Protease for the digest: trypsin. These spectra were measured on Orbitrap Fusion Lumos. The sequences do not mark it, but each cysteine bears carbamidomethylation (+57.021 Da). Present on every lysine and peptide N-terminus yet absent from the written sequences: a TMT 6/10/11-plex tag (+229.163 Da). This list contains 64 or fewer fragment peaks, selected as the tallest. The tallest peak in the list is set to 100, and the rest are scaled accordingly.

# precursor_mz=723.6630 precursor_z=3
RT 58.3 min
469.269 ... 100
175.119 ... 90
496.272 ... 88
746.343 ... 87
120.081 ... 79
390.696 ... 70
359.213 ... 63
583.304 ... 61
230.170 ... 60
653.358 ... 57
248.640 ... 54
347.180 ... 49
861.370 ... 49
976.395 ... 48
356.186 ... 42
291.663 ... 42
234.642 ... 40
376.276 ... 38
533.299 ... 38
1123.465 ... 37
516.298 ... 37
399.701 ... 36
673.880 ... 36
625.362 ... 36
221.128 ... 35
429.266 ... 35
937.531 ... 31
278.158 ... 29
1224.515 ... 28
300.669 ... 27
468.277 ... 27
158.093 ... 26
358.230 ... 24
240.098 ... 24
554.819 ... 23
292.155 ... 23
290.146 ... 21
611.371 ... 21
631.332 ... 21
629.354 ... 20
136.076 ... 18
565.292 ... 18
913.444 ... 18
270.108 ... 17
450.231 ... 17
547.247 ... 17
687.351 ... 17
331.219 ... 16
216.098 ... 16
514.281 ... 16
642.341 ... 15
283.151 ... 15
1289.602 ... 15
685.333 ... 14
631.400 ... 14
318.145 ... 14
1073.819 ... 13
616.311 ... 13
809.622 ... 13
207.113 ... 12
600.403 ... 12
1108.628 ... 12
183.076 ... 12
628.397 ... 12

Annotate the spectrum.
ion	m/z
y1	175.119
y2	290.146
y4	547.247
y6	746.343
y7	861.370
y8	976.395
y9	1123.465
y10	1224.515
b1	359.213
b2	496.272
b2²⁺	248.640
b3	583.304
b3²⁺	292.155
b4²⁺	356.186
b5²⁺	399.701
y1-NH3	158.093
b3-H2O	565.292
b3-H2O²⁺	283.151
b4-H2O²⁺	347.180
b5-H2O²⁺	390.696
a1	331.219
a2	468.277
SQ internal	216.098
immonium F	120.081
whole tag	230.170

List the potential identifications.
EHSQSFTFDDAQQEDR, probability 99%